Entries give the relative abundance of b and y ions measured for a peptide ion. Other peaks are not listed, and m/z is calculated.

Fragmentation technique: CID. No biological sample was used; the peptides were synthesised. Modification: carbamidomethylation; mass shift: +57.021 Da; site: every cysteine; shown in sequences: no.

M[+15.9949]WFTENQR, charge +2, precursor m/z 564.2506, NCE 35
{175.119, 4%} (y1),{303.178, 7%} (y2),
{334.122, 42%} (b2),{397.693, 1%} (y6^2),
{417.220, 23%} (y3),{481.190, 44%} (b3),
{490.733, 1%} (y7^2),{546.263, 32%} (y4),
{582.238, 5%} (b4),{647.311, 74%} (y5),
{711.281, 5%} (b5),{794.379, 100%} (y6),
{825.324, 3%} (b6),{953.382, 2%} (b7),
{980.458, 5%} (y7)

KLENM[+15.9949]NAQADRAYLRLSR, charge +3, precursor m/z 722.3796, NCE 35
{242.186, 5%} (b2),{243.140, 1%} (b4^2),
{262.151, 2%} (y2),{266.172, 1%} (y4^2),
{371.229, 12%} (b3),{375.235, 5%} (y3),
{404.245, 3%} (y6^2),{409.197, 2%} (b7^2),
{439.764, 24%} (y7^2),{473.227, 2%} (b8^2),
{485.272, 6%} (b4),{508.745, 12%} (b9^2),
{517.815, 97%} (y8^2),{531.336, 3%} (y4),
{566.259, 19%} (b10^2),{575.328, 7%} (y9^2),
{610.847, 4%} (y10^2),{632.307, 5%} (b5),
{644.420, 7%} (y5),{674.876, 23%} (y11^2),
{679.828, 100%} (b12^2),{746.350, 5%} (b6),
{761.359, 4%} (b13^2),{767.416, 15%} (y13^2),
{807.484, 5%} (y6),{817.387, 6%} (b7),
{840.934, 8%} (y14^2),{878.521, 16%} (y7),
{895.952, 6%} (b15^2),{897.955, 47%} (y15^2),
{945.446, 15%} (b8),{952.494, 7%} (b16^2),
{962.476, 50%} (y16^2),{996.010, 28%} (b17^2),
{1016.483, 5%} (b9),{1019.018, 77%} (y17^2),
{1034.622, 5%} (y8),{1131.510, 32%} (b10),
{1149.649, 1%} (y9),{1220.686, 1%} (y10),
{1287.611, 1%} (b11),{1348.744, 1%} (y11),
{1358.648, 1%} (b12),{1419.781, 1%} (y12),
{1634.796, 1%} (b14)

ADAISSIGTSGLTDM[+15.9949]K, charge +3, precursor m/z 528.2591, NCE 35
{187.071, 14%} (b2),{205.091, 1%} (y3^2),
{255.615, 1%} (y4^2),{258.108, 17%} (b3),
{294.148, 7%} (y2),{312.157, 2%} (y5^2),
{340.668, 1%} (y6^2),{371.193, 23%} (b4),
{384.184, 3%} (y7^2),{409.175, 3%} (y3),
{434.708, 4%} (y8^2),{458.225, 9%} (b5),
{463.218, 11%} (y9^2),{510.223, 57%} (y4),
{519.760, 25%} (y10^2),{545.257, 5%} (b6),
{563.276, 8%} (y11^2),{606.792, 100%} (y12^2),
{623.307, 3%} (y5),{658.341, 6%} (b7),
{663.334, 32%} (y13^2),{680.328, 10%} (y6),
{698.853, 74%} (y14^2),{715.362, 3%} (b8),
{756.367, 7%} (y15^2),{767.360, 3%} (y7),
{816.410, 1%} (b9),{868.408, 1%} (y8),
{903.442, 1%} (b10),{925.430, 3%} (y9),
{960.463, 1%} (b11),{1038.514, 1%} (y10),
{1073.547, 1%} (b12),{1125.546, 1%} (y11),
{1212.578, 1%} (y12)

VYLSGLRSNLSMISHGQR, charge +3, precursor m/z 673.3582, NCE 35
{249.133, 2%} (y4^2),{263.139, 12%} (b2),
{292.649, 5%} (y5^2),{303.178, 2%} (y2),
{349.191, 6%} (y6^2),{360.199, 10%} (y3),
{376.223, 4%} (b3),{395.235, 2%} (b7^2),
{458.227, 5%} (y8^2),{463.255, 7%} (b4),
{495.772, 1%} (b9^2),{497.258, 13%} (y4),
{520.277, 5%} (b5),{552.314, 1%} (b10^2),
{584.290, 46%} (y5),{615.306, 6%} (y11^2),
{633.361, 11%} (b6),{693.357, 18%} (y12^2),
{697.374, 20%} (y6),{717.892, 3%} (b13^2),
{749.899, 6%} (y13^2),{761.408, 5%} (b14^2),
{778.410, 20%} (y14^2),{789.462, 6%} (b7),
{821.926, 54%} (y15^2),{828.414, 11%} (y7),
{829.938, 6%} (b15^2),{858.448, 9%} (b16^2),
{876.494, 6%} (b8),{878.468, 100%} (y16^2),
{915.447, 14%} (y8),{922.478, 8%} (b17^2),
{959.999, 14%} (y17^2),{990.537, 7%} (b9),
{1028.531, 4%} (y9),{1103.621, 8%} (b10),
{1142.573, 4%} (y10),{1190.653, 4%} (b11),
{1229.606, 1%} (y11),{1321.693, 6%} (b12),
{1434.777, 2%} (b13),{1521.809, 1%} (b14)

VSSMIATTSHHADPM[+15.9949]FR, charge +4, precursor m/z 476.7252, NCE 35
{175.119, 1%} (y1),{187.108, 6%} (b2),
{235.115, 1%} (y3^2),{274.140, 1%} (b3),
{283.641, 5%} (y4^2),{297.138, 1%} (y7^3),
{322.187, 1%} (y2),{341.155, 1%} (y5^2),
{342.824, 1%} (y8^3),{371.835, 1%} (y9^3),
{376.673, 1%} (y6^2),{384.854, 18%} (b11^3),
{405.180, 3%} (b4),{405.517, 3%} (y10^3),
{439.200, 9%} (y11^3),{445.203, 1%} (y7^2),
{446.875, 6%} (b13^3),{462.879, 6%} (y12^3),
{469.223, 2%} (y3),{500.574, 5%} (y13^3),
{508.247, 1%} (b10^2),{513.732, 4%} (y8^2),
{518.264, 2%} (b5),{528.238, 1%} (b15^3),
{544.254, 4%} (y14^3),{557.248, 4%} (y9^2),
{566.276, 5%} (y4),{573.264, 100%} (y15^3),
{576.777, 5%} (b11^2),{589.301, 1%} (b6),
{602.275, 94%} (y16^3),{607.772, 8%} (y10^2),
{612.296, 2%} (b12^2),{658.296, 10%} (y11^2),
{669.809, 3%} (b13^2),{681.302, 1%} (y5),
{690.349, 1%} (b7),{693.815, 8%} (y12^2),
{718.335, 1%} (b14^2),{750.357, 4%} (y13^2),
{752.340, 1%} (y6),{791.397, 1%} (b8),
{815.877, 1%} (y14^2),{865.387, 1%} (b16^2),
{878.429, 1%} (b9),{889.398, 1%} (y7),
{1015.488, 1%} (b10)

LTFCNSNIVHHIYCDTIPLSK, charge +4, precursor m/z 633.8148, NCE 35
{215.139, 24%} (b2),{222.644, 7%} (y4^2),
{234.145, 5%} (y2),{279.186, 2%} (y5^2),
{329.710, 1%} (y6^2),{347.229, 2%} (y3),
{362.207, 2%} (b3),{387.224, 2%} (y7^2),
{444.282, 100%} (y4),{449.564, 1%} (y11^3),
{467.239, 12%} (y8^2),{495.250, 2%} (y12^3),
{522.238, 6%} (b4),{528.273, 17%} (y13^3),
{533.929, 6%} (b13^3),{548.771, 14%} (y9^2),
{557.366, 23%} (y5),{565.968, 7%} (y14^3),
{587.273, 15%} (b14^3),{593.787, 3%} (b10^2),
{625.615, 79%} (b15^3),{636.281, 1%} (b5),
{658.413, 16%} (y6),{659.298, 36%} (b16^3),
{662.317, 13%} (b11^2),{671.007, 24%} (y17^3),
{673.842, 5%} (y11^2),{696.992, 4%} (b17^3),
{718.859, 35%} (b12^2),{723.313, 2%} (b6),
{724.351, 32%} (y18^3),{742.372, 36%} (y12^2),
{796.049, 2%} (b20^3),{837.356, 9%} (b7),
{848.448, 9%} (y14^2),{933.471, 21%} (y8),
{937.919, 19%} (b15^2),{948.985, 7%} (y16^2),
{950.440, 6%} (b8),{1044.985, 14%} (b17^2),
{1049.508, 1%} (b9),{1086.022, 3%} (y18^2),
{1093.511, 1%} (b18^2),{1096.534, 6%} (y9),
{1159.556, 1%} (y19^2),{1186.567, 1%} (b10),
{1193.570, 1%} (b20^2),{1209.618, 1%} (y10),
{1210.080, 1%} (y20^2),{1323.626, 1%} (b11),
{1346.677, 1%} (y11),{1436.710, 1%} (b12)